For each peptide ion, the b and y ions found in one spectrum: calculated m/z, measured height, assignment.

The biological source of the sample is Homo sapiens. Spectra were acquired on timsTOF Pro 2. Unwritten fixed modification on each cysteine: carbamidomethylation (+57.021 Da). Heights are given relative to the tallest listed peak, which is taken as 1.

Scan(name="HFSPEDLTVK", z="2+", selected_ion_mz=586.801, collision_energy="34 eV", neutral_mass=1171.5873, mz_values=[246.181, 285.135, 347.229, 372.167, 460.313, 469.219, 575.340, 598.262, 704.383, 713.289, 801.435, 826.373, 888.467, 927.421, 1026.489, 1035.536], intensity_values=[0.231, 0.492, 0.164, 0.085, 0.585, 0.050, 0.155, 0.116, 0.209, 0.423, 0.584, 0.234, 1.000, 0.191, 0.102, 0.656], assignment=["y2", "b2", "y3", "b3", "y4", "b4", "y5", "b5", "y6", "b6", "y7", "b7", "y8", "b8", "b9", "y9"])

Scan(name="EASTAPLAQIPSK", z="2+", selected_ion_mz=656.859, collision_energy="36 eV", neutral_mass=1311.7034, mz_values=[288.119, 331.198, 643.377, 756.461, 853.514, 869.436, 1112.631], intensity_values=[0.513, 0.843, 0.774, 1.000, 0.626, 0.783, 0.435], assignment=["b3", "y3", "y6", "y7", "y8", "b9", "y11"])

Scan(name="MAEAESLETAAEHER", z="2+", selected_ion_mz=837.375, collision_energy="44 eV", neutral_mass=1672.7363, mz_values=[332.127, 403.165, 441.220, 570.263, 619.239, 641.300, 712.337, 732.323, 813.385, 861.366, 942.428, 1055.512, 1142.544, 1271.586, 1342.623, 1499.632], intensity_values=[0.500, 0.550, 0.890, 0.310, 0.210, 0.520, 1.000, 0.380, 0.610, 0.460, 0.360, 0.500, 0.580, 0.100, 0.430, 0.660], assignment=["b3", "b4", "y3", "y4", "b6", "y5", "y6", "b7", "y7", "b8", "y8", "y9", "y10", "y11", "y12", "b14"])

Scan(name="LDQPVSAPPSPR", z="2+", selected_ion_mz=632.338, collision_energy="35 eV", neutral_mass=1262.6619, mz_values=[357.177, 454.230, 456.257, 553.298, 553.309, 624.346, 640.330, 711.367, 711.378, 810.447, 907.500, 992.505, 1035.558], intensity_values=[0.670, 0.380, 0.307, 0.140, 0.799, 0.732, 0.190, 0.559, 0.665, 0.335, 1.000, 0.179, 0.050], assignment=["b3", "b4", "y4", "b5", "y5", "y6", "b6", "b7", "y7", "y8", "y9", "b10", "y10"])

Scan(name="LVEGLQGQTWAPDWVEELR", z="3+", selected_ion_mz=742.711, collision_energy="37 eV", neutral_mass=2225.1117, mz_values=[512.308, 522.261, 557.780, 640.366, 831.436, 926.494, 946.463, 1043.516, 1114.553], intensity_values=[0.339, 0.788, 1.000, 0.402, 0.071, 0.173, 0.465, 0.315, 0.496], assignment=["b5", "y8++", "y9++", "b6", "y6", "b9", "y7", "y8", "y9"])